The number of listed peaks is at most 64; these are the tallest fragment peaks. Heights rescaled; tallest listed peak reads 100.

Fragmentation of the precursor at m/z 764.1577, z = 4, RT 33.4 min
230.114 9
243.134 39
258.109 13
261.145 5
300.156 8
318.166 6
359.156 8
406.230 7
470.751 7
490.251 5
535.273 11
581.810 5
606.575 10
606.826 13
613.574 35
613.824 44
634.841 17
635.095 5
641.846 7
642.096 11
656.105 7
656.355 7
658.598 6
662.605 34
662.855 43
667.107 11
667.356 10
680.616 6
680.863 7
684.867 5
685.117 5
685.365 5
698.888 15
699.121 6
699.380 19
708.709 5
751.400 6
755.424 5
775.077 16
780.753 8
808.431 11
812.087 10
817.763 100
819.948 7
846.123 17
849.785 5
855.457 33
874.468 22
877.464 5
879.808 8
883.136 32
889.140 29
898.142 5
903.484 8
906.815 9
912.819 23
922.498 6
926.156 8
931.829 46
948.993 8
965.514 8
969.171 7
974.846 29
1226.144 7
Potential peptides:
1) AGQRRLEEEAKKLEEEARQAQITAGEL, 0.99
PTMs: none
Formula: C127H217N41O46
Monoisotopic mass: 3052.5901 Da
Bonds covered: 17 of 26
Organism: Nitrospira moscoviensis
Neutral mass: 3052.602 Da
Order not shown by the fragments: A1-E7, A10-K11, A17-R18
Fragment annotation:
| m/z | ion |
|---|---|
| 261.15 | y(2) |
| 318.17 | y(3) |
| 490.25 | y(5) |
| 406.23 | b(7)^2 |
| 470.75 | b(8)^2 |
| 535.27 | b(9)^2 |
| 634.84 | b(11)^2 |
| 698.89 | b(12)^2 |
| 755.42 | b(13)^2 |
| 819.95 | b(14)^2 |
| 948.99 | b(16)^2 |
| 708.71 | b(18)^3 |
| 751.40 | b(19)^3 |
| 775.08 | b(20)^3 |
| 1226.14 | b(21)^2 |
| 817.76 | b(21)^3 |
| 855.46 | b(22)^3 |
| 889.14 | b(23)^3 |
| 912.82 | b(24)^3 |
| 931.83 | b(25)^3 |
| 974.85 | b(26)^3 |
| 243.13 | y(2)-H2O |
| 300.16 | y(3)-H2O |
| 230.11 | TAG internal |
| 258.11 | AGE internal |
| 359.16 | TAGE internal |

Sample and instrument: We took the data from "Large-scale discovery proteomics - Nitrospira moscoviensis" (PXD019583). Material from Nitrospira moscoviensis was analysed. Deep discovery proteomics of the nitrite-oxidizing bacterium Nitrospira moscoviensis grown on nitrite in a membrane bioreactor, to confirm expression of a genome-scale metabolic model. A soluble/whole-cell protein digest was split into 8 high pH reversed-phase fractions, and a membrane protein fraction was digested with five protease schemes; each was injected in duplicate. Experimental condition: strain: M-1; genome: NZ_CP011801.1; material: cells; medium: NOB mineral salts medium with nitrite; setting: membrane bioreactor, steady state; extract: membrane protein fraction (DDM solubilised). Digestion of the proteins employed chymotrypsin. The spectra were recorded on Q Exactive.